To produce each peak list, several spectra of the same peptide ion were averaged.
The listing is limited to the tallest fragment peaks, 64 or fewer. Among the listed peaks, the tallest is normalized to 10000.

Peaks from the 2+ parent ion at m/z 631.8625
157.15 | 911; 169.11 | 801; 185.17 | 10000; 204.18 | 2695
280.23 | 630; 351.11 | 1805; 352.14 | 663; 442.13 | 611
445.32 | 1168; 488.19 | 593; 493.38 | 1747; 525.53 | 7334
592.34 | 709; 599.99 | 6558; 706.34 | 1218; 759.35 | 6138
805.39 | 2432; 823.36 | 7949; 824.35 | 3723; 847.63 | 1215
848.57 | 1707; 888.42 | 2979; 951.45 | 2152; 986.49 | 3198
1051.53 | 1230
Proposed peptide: LVVKPDM(ox)LFGK (prob. 0.99)
Theoretical neutral mass: 1261.7104 Da
Intensity explained: 54%
Bonds covered: 5 of 10
Assigned peaks: y2+ (204.18), y3+ (351.11), y7+ (823.36), y8+ (951.45), y9++ (525.53), y7-H2O+ (805.39), a2+ (185.17), y7+ isotope (824.35)

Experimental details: Sample source (organism): Zea mays. Peptide fragmentation: HCD. Fragments were measured at unit resolution, so match them within 0.5 m/z.